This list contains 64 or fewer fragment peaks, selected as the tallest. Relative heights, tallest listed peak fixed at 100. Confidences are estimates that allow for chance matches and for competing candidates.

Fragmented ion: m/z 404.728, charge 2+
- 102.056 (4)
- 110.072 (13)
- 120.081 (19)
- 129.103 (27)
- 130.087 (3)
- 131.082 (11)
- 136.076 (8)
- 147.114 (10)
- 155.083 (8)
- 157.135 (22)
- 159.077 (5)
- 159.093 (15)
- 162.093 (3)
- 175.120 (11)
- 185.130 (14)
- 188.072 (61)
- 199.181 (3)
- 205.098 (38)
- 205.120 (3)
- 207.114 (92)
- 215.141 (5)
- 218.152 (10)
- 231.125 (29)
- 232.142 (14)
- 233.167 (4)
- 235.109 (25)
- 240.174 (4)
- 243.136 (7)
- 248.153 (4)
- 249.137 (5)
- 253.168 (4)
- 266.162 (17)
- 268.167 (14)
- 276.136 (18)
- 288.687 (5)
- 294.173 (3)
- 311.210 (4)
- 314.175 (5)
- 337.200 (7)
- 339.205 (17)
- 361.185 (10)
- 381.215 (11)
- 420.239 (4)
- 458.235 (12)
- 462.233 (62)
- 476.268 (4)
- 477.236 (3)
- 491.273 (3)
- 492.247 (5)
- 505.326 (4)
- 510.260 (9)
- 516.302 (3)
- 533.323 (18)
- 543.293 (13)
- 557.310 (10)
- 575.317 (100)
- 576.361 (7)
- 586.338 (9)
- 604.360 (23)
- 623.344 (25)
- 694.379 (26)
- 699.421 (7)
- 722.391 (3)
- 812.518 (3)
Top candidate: KHPGIAW
Confidence: 95%
Organism: Acididesulfobacillus acetoxydans | Measured neutral mass: 807.441 Da
Fragment ions: [(110.072, "imm(H)"), (159.093, "imm(W)"), (205.098, "y1"), (248.153, "b2-H2O"), (249.137, "b2-NH3"), (266.162, "b2"), (276.136, "y2"), (294.173, "b6-NH3++"), (420.239, "b4"), (505.326, "a5"), (533.323, "b5"), (543.293, "y5"), (576.361, "a6"), (604.360, "b6")]

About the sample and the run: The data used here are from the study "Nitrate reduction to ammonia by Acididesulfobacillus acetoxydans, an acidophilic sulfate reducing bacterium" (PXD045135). Derived from Acididesulfobacillus acetoxydans. The sample: strain: DSM 29876; material: cells; medium: anoxic basal medium with glycerol and yeast extract; time: mid-exponential phase; treatment: nitrate as electron acceptor (20 mM nitrate). Protease for the digest: trypsin. The instrument in this experiment was Orbitrap Exploris 480; ions were fragmented by HCD.